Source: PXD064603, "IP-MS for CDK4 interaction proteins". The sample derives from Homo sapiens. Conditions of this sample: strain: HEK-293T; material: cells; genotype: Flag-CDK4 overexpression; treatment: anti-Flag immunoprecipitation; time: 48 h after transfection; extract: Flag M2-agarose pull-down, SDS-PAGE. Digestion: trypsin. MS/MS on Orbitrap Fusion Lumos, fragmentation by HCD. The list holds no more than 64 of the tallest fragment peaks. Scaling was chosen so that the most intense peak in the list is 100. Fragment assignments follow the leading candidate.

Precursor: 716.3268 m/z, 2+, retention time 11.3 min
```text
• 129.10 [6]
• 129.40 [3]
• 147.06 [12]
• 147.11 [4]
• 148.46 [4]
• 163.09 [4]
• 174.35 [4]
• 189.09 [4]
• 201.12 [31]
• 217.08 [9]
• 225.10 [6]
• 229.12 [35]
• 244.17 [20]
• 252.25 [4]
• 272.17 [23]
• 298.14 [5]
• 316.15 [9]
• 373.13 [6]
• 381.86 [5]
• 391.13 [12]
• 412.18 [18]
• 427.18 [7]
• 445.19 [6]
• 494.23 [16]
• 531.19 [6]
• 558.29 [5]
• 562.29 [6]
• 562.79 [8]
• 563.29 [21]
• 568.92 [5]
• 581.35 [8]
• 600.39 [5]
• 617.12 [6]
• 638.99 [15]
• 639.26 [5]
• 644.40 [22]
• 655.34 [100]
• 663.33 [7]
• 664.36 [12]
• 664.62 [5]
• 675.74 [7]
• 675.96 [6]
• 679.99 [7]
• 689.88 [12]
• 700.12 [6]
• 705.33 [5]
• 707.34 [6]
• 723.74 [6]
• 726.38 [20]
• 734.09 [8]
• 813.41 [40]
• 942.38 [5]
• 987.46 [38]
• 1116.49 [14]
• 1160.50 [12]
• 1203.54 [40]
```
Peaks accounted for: 129.10 = y1-H2O, 147.11 = y1, 189.09 = internal ES-CO, 201.12 = a2, 217.08 = internal ES, 229.12 = b2, 244.17 = y2, 298.14 = b3-H2O, 316.15 = b3, 391.13 = internal SEC[Propionamide], 412.18 = internal PGEQ, 427.18 = b4-H2O, 445.19 = b4, 494.23 = y9++, 558.29 = y5, 655.34 = y6, 726.38 = y7, 813.41 = y8, 987.46 = y9, 1116.49 = y10, 1203.54 = y11
Top candidate: VESEC[Propionamide]SAPGEQPK
How sure: 90%
Mods: propionamide on C5; Chemical formula: C58H94N16O24S; Precursor error: +3.0 ppm; Backbone bonds with an ion: 9 of 12; From protein: Sodium bicarbonate cotransporter 3 (SLC4A7, Q9Y6M7); Protein's organism: Homo sapiens; Precursor neutral mass: 1430.639 Da; Residues the ladder does not order: V1-E2, G9-Q11